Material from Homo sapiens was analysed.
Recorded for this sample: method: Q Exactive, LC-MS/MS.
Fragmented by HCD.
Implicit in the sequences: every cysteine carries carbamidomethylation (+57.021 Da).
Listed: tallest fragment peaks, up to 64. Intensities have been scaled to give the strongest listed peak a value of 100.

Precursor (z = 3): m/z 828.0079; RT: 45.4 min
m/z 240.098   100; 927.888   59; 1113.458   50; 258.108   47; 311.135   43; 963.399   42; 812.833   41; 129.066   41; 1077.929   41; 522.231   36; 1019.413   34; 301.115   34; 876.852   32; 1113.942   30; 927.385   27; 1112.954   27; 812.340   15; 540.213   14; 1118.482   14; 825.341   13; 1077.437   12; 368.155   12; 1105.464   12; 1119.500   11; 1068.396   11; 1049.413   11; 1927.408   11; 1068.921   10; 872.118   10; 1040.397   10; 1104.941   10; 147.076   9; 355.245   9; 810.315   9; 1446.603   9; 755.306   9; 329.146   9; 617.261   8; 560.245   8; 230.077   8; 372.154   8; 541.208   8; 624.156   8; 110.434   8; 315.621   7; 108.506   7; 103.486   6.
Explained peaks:
m/z 522.231: y_4
m/z 825.341: y_7 +STD
m/z 1019.413: y_9 +GH
m/z 1118.482: y_10 +V
m/z 617.261: y_11++ +D
m/z 755.306: y_13++ +FE
m/z 812.340: y_14++ +N
m/z 876.852: y_15++ +E
m/z 927.385: y_16++ +T
m/z 1077.437: y_20++
m/z 1112.954: y_21++ +A
m/z 258.108: b_2 +EQ
m/z 329.146: b_3 +A
m/z 1040.397: y_19-NH3++
m/z 1068.921: y_20-NH3++
m/z 240.098: b_2-H2O
m/z 311.135: b_3-H2O
m/z 368.155: b_4-H2O
m/z 540.213: b_6-H2O
m/z 129.066: int. AG
m/z 230.077: int. GGD
m/z 301.115: int. AGGD
m/z 927.888: y_16++ isotope
m/z 1113.458: y_21++ isotope
Candidate: EQAGGDATENFEDVGHSTDAREM[Oxidation], very strong, 99%
Calculated mass: 2480.9986 Da
Precursor mass error: +1.3 ppm
Backbone bonds with an ion: 11 of 22
Species: Homo sapiens